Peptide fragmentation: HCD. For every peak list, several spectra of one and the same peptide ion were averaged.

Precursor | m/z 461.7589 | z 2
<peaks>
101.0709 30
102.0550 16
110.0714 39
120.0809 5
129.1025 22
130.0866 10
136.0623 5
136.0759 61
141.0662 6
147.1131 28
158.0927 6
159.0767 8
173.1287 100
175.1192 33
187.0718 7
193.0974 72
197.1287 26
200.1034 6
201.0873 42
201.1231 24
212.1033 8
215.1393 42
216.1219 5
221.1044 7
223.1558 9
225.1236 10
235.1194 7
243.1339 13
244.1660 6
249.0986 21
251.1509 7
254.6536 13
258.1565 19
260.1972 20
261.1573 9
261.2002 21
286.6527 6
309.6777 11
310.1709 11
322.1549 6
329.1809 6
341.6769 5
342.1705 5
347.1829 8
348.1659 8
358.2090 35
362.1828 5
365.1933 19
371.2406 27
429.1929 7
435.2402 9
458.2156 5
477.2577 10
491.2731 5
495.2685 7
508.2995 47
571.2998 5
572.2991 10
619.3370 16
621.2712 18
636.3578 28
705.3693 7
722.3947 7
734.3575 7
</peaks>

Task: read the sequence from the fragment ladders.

Precursor: m/z 461.7589; charge: 2+; neutral mass: 921.503 Da.

y series from the C-terminal end, starting value H2O + H+ (19.018):
y1 147.1131: +128.0953 = K
y2 261.1573: +114.0442 = N
y3 358.2090: +97.0517 = P
y4 495.2685: +137.0595 = H
y6 722.3947: +227.1262 = possibly A + R, or L/I + N, or Q + V
Beyond the last y ion, up to the whole peptide (MH+): 200.12 = possibly L/I + S, or T + V

b-ion ladder, read starting at the N-terminus, from a single proton (1.007):
b2 201.1231: +200.1158 = possibly L/I + S, or T + V
b3 329.1809: +128.0578 = Q

Across the two ladders, b 329.1809 to the complement of y 495.2685: 99.07 = V

From these steps alone: [200.1158 Da]QVHPNK.

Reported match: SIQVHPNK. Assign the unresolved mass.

Gap 200.1158 -> SI (200.116)
Its calculated mass is 921.503 Da, and the precursor gives 921.503.

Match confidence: very strong
Explained peaks:
mz,ion
101.0709,Imm-Q
110.0714,Imm-H
129.1025,y1-H2O
130.0866,y1-NH3
147.1131,y1
173.1287,a2
201.1231,b2
261.1573,y2
329.1809,b3
358.2090,y3
365.1933,internal QVH
477.2577,y4-H2O
495.2685,y4
705.3693,y6-NH3
722.3947,y6